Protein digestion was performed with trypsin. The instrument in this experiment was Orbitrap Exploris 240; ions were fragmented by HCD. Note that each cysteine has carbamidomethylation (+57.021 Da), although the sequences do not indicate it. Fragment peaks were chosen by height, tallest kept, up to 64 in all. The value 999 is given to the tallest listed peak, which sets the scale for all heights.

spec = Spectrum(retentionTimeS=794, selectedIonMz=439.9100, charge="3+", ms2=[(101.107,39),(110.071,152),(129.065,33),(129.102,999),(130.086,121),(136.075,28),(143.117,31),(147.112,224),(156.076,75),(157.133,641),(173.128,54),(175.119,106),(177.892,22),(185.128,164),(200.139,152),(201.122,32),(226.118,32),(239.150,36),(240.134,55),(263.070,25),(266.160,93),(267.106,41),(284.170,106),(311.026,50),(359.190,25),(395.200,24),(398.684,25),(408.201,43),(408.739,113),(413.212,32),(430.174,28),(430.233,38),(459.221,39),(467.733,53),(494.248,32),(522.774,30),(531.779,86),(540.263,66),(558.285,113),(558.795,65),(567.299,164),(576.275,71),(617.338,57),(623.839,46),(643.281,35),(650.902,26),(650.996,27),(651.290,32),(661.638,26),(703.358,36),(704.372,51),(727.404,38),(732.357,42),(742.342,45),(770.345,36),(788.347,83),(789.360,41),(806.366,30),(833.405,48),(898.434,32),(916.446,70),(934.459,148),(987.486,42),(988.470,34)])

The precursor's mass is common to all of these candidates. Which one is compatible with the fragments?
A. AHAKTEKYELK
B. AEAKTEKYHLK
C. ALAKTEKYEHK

C, sequence ALAKTEKYEHK. Matched fragment ions of the b and y series: 2 for A, 2 for B and 12 for C.

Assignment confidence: 0.99
Peak identities:
101.11	immonium K
110.07	immonium H
129.10	y1-H2O
130.09	y1-NH3
136.08	immonium Y
147.11	y1
157.13	a2
185.13	b2
200.14	internal AK
266.16	y2-H2O
267.11	internal EH
284.17	y2
359.19	internal KTE
395.20	y3-H2O
408.20	y6-H2O²⁺
413.21	y3
459.22	y7-NH3²⁺
467.73	y7²⁺
522.77	y8-H2O²⁺
531.78	y8²⁺
567.30	y9²⁺
576.28	y4
623.84	y10²⁺
704.37	y5
833.41	y6
916.45	y7-H2O
934.46	y7